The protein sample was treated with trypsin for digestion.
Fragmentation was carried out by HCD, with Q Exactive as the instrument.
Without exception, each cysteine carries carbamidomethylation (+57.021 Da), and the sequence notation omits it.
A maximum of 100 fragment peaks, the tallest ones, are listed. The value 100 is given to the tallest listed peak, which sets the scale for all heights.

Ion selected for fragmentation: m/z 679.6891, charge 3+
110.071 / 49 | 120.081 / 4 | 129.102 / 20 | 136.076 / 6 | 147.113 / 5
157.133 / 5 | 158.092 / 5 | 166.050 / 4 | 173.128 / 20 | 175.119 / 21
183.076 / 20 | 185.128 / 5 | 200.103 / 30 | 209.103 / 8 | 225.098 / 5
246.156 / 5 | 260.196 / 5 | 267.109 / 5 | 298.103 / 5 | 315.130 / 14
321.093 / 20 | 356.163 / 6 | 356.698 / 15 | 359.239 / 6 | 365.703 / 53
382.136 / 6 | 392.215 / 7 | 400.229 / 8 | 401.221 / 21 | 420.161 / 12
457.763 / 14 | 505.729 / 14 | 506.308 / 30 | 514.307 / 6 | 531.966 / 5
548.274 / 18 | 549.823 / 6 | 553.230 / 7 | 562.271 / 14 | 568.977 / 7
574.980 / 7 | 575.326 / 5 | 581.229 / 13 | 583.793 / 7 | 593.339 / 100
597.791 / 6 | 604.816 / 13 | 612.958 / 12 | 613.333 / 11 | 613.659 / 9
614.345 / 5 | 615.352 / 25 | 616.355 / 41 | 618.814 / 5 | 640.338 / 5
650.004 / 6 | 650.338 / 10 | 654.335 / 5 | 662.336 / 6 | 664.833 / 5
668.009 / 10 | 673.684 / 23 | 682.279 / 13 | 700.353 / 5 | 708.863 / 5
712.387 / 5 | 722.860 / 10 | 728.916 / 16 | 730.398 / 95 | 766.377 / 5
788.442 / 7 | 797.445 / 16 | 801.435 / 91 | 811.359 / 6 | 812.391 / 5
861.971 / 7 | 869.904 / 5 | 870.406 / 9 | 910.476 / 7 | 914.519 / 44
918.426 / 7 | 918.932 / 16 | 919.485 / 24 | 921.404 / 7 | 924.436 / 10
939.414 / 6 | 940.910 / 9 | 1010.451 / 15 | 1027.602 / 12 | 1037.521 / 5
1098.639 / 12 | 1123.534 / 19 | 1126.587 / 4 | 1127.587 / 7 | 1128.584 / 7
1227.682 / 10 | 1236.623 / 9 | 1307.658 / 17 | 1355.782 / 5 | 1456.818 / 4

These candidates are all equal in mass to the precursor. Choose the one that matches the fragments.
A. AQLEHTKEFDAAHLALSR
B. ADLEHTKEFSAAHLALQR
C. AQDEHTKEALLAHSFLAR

Final answer: C, AQDEHTKEALLAHSFLAR.

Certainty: 99%
Fragment matches: y1+ +R 175.119, y2+ +A 246.156, y3+ +L 359.239, y4+ +F 506.308, y5+ +S 593.339, y6+ +H 730.398, y6++ 365.703, y7+ +A 801.435, y7++ 401.221, y8+ +L 914.519, y8++ 457.763, y9+ +L 1027.602, y9++ 514.307, y10+ +A 1098.639, y10++ 549.823, y11+ +E 1227.682, y11++ 614.345, y12+ +K 1355.782, y13+ +T 1456.818, y13++ 728.916, y14++ +H 797.445, y15++ +E 861.971, y15+++ 574.980, y16++ +D 919.485, b2+ +AQ 200.103, b3+ +D 315.130, b5+ +EH 581.229, b6+ +T 682.279, b8+ +KE 939.414, b9+ +A 1010.451, b9++ 505.729, b10+ +L 1123.534, b10++ 562.271, b11+ +L 1236.623, b11++ 618.814, b12+ +A 1307.658, b12++ 654.335, b13++ +H 722.860, b14++ +S 766.377, y1-NH3+ 158.092, y5-H2O+ 575.326, y6-H2O+ 712.387, y6-H2O++ 356.698, y7-H2O++ 392.215, y14-H2O++ 788.442, y16-H2O++ 910.476, b2-NH3+ 183.076, b3-NH3+ 298.103, b8-H2O+ 921.404, precursor-H2O+++ 673.684, int(AL-CO) 157.133, int(AL) 185.128, int(AH) 209.103, int(HS) 225.098, int(EH) 267.109, int(DEH) 382.136, imm. H 110.071, imm. F 120.081